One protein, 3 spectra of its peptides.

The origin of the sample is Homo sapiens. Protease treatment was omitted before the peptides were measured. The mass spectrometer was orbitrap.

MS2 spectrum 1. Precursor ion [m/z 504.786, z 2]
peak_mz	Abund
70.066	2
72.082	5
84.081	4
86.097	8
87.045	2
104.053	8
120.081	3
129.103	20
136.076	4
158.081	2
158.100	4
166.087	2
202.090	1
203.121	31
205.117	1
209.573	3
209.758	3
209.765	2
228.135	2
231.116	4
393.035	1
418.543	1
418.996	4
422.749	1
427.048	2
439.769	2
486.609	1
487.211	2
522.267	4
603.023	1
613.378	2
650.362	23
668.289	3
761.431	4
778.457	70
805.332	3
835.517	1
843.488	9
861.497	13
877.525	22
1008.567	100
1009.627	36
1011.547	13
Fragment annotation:
y1 +F	166.087
y4 +RAE	522.267
y5 +K	650.362
y6 +K	778.457
y7 +V	877.525
b2 +MV	231.116
b7	843.488
y6-NH3	761.431
a2	203.121
precursor	1008.567
Imm-V	72.082
Imm-K-NH3	84.081
Imm-M	104.053
Imm-F	120.081
Likeliest peptide: MVKKRAEF
Est. probability: 0.99
Could also be: -

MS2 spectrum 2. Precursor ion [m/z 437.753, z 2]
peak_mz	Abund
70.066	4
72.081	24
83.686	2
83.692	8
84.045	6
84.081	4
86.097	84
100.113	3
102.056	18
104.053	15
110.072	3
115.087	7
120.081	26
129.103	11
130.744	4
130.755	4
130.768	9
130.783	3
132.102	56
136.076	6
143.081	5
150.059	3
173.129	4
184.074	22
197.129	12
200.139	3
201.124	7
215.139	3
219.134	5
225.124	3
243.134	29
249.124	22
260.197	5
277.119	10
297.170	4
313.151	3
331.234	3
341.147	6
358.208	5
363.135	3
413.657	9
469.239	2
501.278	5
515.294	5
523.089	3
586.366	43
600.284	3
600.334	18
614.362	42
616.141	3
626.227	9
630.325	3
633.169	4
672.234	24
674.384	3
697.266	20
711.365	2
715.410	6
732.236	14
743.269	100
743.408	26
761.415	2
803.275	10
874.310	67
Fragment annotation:
y1 +L	132.102
y6	674.384
y7 +S	761.415
b2 +LS	201.124
b5 +RTG	515.294
b6 +V	614.362
b7 +E	743.408
y2-H2O	243.134
a2	173.129
a6	586.366
a7	715.410
Imm-V	72.081
Imm-E-H2O	84.045
Imm-L/I	86.097
Imm-E	102.056
Likeliest peptide: LSRTGVEL
Est. probability: 0.98
Could also be: -

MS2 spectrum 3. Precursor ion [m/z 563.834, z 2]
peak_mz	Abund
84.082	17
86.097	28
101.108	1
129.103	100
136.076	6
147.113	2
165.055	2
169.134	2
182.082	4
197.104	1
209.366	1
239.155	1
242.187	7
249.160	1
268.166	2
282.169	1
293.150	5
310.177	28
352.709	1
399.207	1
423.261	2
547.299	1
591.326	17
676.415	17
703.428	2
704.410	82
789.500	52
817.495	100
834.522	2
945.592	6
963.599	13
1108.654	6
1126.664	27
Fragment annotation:
y1 +Y	182.082
y2 +K	310.177
y3 +I	423.261
b5	591.326
b6 +L	704.410
b6++	352.709
b7 +I	817.495
b8 +K	945.592
y2-NH3	293.150
b2-NH3	197.104
a6	676.415
a7	789.500
precursor	1126.664
int. IK	242.187
Imm-K-NH3	84.082
Imm-L/I	86.097
Imm-K	101.108
Imm-Y	136.076
Likeliest peptide: GRYTILIKY
Est. probability: 0.90
Could also be: -

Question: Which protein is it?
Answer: Filamin-A (FLNA, P21333).